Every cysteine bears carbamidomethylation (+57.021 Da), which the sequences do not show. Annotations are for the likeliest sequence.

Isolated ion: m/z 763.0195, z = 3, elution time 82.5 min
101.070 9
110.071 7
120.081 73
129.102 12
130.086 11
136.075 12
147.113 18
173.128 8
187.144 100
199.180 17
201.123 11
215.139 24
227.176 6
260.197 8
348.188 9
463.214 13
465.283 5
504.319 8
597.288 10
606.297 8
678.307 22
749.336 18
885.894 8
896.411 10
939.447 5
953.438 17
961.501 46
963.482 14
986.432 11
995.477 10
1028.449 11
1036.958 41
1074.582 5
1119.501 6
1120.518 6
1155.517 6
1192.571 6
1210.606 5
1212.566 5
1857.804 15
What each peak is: 101.070 [Imm-Q]; 120.081 [Imm-F]; 129.102 [y1-H2O]; 130.086 [y1-NH3]; 147.113 [y1]; 187.144 [a2]; 215.139 [b2]; 348.188 [y3]; 463.214 [y4]; 678.307 [y6]; 749.336 [y7]; 885.894 [y16^2+]; 896.411 [y8]; 953.438 [y9]; 986.432 [y18^2+]; 1028.449 [y19-NH3^2+]; 1036.958 [y19^2+]; 1155.517 [y11]; 1857.804 [y17]
Top candidate: TLTNSGIEFFTTGFASQDNSK and a sodium ion in place of a proton (+21.982 Da), position not fixed by the fragments - 0.90
Taxon: Drosophila melanogaster

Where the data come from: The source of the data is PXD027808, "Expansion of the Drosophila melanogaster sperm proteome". The sample comes from Drosophila melanogaster. Proteomic analysis of sperm isolated from seminal vesicles of Drosophila melanogaster males to expand the sperm proteome. Sperm came from 7-day-old virgin and mated males, about 300 males pooled per replicate, with two biological replicates per condition planned. Sample conditions: strain: w1118; material: sperm from seminal vesicles; time: 7 days old; medium: cornmeal medium. The peptides result from digestion with trypsin. The data come from Q Exactive.